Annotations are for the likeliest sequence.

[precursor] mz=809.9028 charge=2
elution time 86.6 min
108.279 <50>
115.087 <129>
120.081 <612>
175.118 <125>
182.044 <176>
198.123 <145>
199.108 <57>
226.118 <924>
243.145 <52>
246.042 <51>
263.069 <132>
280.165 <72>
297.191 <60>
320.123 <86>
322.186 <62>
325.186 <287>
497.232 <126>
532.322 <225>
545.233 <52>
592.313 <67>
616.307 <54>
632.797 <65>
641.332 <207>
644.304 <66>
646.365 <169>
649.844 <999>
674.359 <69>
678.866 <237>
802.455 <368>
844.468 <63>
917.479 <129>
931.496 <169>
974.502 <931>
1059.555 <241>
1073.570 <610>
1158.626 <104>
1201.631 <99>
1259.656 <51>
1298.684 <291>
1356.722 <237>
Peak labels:
1059.56: y9
678.87: y12 2+
1356.72: y12
931.50: y8
263.07: b2
175.12: y1
1158.63: y10
674.36: y5
844.47: y7
Plausible peptides:
1) DM[Oxidation]PTVQSAVWEALR (0.90)
Modified residues: oxidation on M2 | Formula: C70H111N19O23S | Monoisotopic mass: 1617.7821 Da | Precursor error: +5.5 ppm | Bond coverage: 7 of 13 | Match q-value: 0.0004
Probably mixed in: DGFPQVGDGVNPLFR (2+), giving b3 320.12, y2 322.19, y4 532.32, b5 545.23, b6 644.30, y5 646.37, y7 802.46, y8 917.48, y9 974.50, y10 1073.57, y11 1201.63, y12 1298.68

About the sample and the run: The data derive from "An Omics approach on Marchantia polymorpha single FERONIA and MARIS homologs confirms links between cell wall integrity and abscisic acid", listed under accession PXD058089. The sample comes from Marchantia polymorpha. Proteins were cut into peptides with trypsin. Fragmentation by HCD; spectra measured on Q Exactive Plus.